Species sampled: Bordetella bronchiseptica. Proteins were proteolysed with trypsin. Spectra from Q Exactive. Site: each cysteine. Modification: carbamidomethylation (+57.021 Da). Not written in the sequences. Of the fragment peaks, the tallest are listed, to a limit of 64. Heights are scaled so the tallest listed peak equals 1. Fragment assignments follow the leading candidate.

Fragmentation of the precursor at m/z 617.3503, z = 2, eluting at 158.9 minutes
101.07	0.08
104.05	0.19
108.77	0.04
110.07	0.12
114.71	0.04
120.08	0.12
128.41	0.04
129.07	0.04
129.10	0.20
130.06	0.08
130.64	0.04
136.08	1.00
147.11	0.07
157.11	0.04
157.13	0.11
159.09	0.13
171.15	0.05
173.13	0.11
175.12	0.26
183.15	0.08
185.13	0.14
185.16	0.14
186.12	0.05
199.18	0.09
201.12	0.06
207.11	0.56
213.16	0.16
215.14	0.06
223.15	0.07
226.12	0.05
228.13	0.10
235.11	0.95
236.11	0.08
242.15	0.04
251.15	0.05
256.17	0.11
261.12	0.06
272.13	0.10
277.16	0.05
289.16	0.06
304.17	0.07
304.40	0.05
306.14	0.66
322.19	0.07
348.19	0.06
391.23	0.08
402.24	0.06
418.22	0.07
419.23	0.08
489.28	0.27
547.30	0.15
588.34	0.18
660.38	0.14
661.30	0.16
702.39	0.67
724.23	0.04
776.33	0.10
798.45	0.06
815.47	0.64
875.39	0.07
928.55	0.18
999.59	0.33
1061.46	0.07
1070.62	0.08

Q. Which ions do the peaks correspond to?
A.
175.12,y1
289.16,y2
402.24,y3
489.28,y4
588.34,y5
702.39,y6
815.47,y7
928.55,y8
999.59,y9
1070.62,y10
235.11,b2
306.14,b3
419.23,b4
157.11,y1-H2O
272.13,y2-NH3
798.45,y7-NH3
207.11,a2
391.23,a4
157.13,int(AL-CO)
173.13,int(SI-CO)
185.13,int(AL)
201.12,int(SI)
228.13,int(LN)
256.17,int(AAL)
136.08,imm Y

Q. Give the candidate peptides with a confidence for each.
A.
- YAALLNVSINR (prob. 99%)
Probable co-eluting peptide: HIAPQIMADVDGENWR, 3+, precursor 617.97. Ions: b2 251.15, b3 322.19, b5 547.30, b6 660.38, y5 661.30, y6 776.33, y9 1061.46